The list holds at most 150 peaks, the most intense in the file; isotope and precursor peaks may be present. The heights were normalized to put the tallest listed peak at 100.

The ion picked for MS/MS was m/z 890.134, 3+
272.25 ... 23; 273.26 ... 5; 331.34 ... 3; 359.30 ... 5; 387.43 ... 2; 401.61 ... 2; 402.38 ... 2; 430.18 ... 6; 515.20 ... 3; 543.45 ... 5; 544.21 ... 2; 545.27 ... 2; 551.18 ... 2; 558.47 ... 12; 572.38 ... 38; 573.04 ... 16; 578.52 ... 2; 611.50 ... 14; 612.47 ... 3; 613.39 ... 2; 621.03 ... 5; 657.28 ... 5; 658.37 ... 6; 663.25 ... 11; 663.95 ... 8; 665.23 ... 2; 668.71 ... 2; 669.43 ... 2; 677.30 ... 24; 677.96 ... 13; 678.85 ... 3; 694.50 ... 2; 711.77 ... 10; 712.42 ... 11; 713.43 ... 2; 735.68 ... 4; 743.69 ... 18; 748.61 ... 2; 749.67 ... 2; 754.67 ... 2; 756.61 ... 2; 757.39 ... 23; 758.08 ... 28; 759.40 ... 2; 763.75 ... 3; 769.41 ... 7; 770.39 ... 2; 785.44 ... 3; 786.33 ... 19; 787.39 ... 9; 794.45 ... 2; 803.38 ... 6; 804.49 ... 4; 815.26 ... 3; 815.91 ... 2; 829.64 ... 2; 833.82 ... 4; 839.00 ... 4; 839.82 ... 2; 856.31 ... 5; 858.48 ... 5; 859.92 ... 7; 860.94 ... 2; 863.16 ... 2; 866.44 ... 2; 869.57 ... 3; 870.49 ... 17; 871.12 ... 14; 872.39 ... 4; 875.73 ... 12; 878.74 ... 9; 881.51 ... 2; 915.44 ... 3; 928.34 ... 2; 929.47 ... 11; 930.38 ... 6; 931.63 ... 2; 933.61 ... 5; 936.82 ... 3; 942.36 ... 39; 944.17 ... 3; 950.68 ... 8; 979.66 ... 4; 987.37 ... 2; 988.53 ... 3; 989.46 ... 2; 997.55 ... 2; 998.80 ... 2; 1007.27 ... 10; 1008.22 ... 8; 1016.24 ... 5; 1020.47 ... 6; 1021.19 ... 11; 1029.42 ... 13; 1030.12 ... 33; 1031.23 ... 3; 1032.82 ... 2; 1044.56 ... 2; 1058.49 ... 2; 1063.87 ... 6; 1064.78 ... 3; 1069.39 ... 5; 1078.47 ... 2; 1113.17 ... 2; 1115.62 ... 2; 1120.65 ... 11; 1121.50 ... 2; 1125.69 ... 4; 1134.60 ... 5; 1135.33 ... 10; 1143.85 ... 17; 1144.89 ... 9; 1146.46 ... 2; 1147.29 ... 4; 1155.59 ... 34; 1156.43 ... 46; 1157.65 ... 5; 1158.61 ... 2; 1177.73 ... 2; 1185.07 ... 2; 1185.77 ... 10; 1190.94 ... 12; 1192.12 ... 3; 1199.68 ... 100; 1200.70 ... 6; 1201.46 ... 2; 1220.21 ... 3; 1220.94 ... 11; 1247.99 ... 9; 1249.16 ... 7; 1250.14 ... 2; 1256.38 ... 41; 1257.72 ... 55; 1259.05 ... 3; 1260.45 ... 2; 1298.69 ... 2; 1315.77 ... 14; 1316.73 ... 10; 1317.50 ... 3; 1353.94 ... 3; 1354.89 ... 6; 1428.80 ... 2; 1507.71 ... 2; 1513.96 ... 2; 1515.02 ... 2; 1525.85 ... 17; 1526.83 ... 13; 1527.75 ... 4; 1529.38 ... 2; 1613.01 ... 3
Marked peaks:
y14 2+	942.36
b6 2+	572.38
y10 or y18 2+	1155.59
y2	272.25
b9 2+	757.39
b5	786.33
b6	1143.85
y13	1525.85
b11 2+	870.49
y5	611.50
y11	1315.77
y13 isotope	1526.83
y8	929.47
y6	712.42
y11 isotope	1316.73
b5 isotope	787.39
b18 2+	1247.99
b6 isotope	1144.89
b12 2+	950.68
y16 2+	1063.87
y11 2+	658.37
y8 isotope	930.38
b3	543.45
b1	359.30
a1	331.34
b8	1353.94
y5 isotope	612.47
b9	1513.96
y12	1428.80
y6 isotope	713.43
y6-H2O	694.50
b9 isotope	1515.02
Leading candidate: [TMT6plex]-EALNEK[TMT6plex]PIC[Carbamidomethyl]PEC[Carbamidomethyl]GTPIEPR
Match confidence: near certain
Elemental formula: C109[13C]8H192N28[15N]2O36S2
Cleavages seen: 13 of 18
Protein: Ubiquitin-like domain-containing protein (PAPYR_3187, A0ABQ8UMZ7)
Residues: 38-56
Residues the ladder does not order: A2-L3, N4-E5, P10-E11, P15-E17

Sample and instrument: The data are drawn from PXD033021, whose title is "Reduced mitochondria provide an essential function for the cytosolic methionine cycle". The specimen is from Paratrimastix pyriformis. Sample conditions: material: cells; tmt channels: differential centrifugation subcellular fractions (LOPIT). The peptides come from proteins digested with trypsin. Instrument: Orbitrap Fusion; fragmentation: CID. Expect fragment mass errors of up to 0.5 m/z.